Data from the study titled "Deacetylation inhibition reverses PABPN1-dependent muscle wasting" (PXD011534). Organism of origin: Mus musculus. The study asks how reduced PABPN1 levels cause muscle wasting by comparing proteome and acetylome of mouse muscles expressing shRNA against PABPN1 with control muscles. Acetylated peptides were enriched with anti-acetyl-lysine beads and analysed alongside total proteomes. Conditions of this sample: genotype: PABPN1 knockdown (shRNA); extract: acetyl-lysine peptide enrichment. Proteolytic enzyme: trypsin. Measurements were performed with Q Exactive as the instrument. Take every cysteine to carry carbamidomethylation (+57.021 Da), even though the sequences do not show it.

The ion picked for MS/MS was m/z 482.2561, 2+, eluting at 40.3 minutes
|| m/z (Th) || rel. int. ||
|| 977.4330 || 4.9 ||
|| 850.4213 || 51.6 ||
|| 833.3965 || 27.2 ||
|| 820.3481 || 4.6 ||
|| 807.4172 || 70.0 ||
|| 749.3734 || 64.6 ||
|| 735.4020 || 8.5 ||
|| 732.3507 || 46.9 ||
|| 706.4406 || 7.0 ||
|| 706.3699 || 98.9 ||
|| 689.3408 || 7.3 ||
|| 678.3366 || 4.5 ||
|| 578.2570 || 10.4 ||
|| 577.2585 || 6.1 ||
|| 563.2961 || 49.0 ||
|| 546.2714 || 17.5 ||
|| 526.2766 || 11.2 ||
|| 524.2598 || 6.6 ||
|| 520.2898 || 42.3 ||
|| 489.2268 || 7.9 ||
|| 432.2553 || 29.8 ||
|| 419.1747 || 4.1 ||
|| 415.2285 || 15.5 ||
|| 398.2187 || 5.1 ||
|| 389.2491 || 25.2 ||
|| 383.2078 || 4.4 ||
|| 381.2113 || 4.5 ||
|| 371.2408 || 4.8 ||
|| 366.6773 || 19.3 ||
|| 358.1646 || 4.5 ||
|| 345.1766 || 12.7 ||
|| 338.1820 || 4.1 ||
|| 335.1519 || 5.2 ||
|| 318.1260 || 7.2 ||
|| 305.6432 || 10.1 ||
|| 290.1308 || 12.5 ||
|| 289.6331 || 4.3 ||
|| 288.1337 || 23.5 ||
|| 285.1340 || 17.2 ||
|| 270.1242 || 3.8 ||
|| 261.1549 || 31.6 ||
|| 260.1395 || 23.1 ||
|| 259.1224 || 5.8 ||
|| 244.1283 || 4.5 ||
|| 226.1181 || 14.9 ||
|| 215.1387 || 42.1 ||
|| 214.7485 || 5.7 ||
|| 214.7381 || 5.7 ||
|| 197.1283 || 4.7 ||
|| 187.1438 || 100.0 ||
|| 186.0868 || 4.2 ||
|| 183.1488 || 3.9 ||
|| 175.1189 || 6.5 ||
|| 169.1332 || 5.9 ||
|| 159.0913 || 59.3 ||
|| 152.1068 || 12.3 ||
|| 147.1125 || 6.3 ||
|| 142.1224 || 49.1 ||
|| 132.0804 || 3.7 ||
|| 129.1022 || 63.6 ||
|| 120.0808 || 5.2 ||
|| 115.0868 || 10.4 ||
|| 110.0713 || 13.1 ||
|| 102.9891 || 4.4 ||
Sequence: ITWMK[Carbamyl]NK
Probability: 0.90
Formula: C43H70N12O11S
Calculated mass: 962.5008 Da
Intensity explained: 58%
Bonds covered: 6 of 6
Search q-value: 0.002
Residues the ladder does not order: none
Annotation:
y1-H2O	129.1022
y1	147.1125
immonium W	159.0913
a2	187.1438
b2-H2O	197.1283
b2	215.1387
y2-NH3	244.1283
internal-TW-CO	260.1395
y2	261.1549
internal-TW-H2O	270.1242
internal-TW	288.1337
internal-WM-CO	290.1308
internal-WM	318.1260
y5-NH3^2	366.6773
b3-H2O	383.2078
y3-NH3	415.2285
internal-TWM	419.1747
y3	432.2553
internal-WMK[Carbamyl]	489.2268
y4-NH3	546.2714
y4	563.2961
y5-NH3	732.3507
y5	749.3734
y6-NH3	833.3965
y6	850.4213